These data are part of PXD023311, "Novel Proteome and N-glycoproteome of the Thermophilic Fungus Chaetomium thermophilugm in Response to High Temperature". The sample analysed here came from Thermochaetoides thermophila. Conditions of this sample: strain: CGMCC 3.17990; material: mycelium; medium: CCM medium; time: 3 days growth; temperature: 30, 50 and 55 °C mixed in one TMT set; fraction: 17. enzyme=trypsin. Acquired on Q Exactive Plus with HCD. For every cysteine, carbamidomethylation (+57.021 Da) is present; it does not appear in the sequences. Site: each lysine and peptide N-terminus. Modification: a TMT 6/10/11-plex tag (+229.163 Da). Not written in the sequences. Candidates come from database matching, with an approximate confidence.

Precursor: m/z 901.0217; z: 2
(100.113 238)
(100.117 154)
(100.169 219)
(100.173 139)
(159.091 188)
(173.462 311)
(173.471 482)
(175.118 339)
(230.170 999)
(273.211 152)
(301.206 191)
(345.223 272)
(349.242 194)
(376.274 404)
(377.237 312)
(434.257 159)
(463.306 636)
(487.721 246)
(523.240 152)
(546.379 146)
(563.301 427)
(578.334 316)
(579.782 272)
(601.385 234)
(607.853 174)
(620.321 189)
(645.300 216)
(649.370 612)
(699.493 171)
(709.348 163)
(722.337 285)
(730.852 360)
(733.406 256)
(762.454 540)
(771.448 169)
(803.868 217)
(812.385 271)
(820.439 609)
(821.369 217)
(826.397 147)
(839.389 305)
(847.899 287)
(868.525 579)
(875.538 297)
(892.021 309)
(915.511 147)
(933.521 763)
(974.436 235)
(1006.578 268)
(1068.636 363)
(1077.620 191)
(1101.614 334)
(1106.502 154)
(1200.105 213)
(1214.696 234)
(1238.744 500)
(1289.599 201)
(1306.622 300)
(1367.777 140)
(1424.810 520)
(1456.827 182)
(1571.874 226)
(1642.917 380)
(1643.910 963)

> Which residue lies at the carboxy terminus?
Residue: arginine (R).

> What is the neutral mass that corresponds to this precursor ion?
M = (m/z − 1.00728) × 2 = 1800.029 Da.

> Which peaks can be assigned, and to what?
- y(1) +R, 175.118
- y(3) +VA, 345.223
- y(8), 868.525
- y(10) +SL, 1068.636
- y(12) +GL, 1238.744
- y(13) +E, 1367.777
- y(14) +G, 1424.810
- b(1) +F, 377.237
- b(2) +G, 434.257
- b(3) +E, 563.301
- b(4) +G, 620.321
- b(5) +L, 733.406
- b(6) +S, 820.439
- b(7) +L, 933.521
- b(9) +PA, 1101.614
- b(10) +L, 1214.696
- b(12) +LE, 1456.827
- b(7)-H2O, 915.511
- a(1), 349.242
- precursor-H2O++, 892.021
- tag ion, 230.170

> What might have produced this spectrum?
FGEGLSLPALLEVAR [99%]

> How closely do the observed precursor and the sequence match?
The m/z should be 901.0247 in theory, so the error is -3.3 ppm.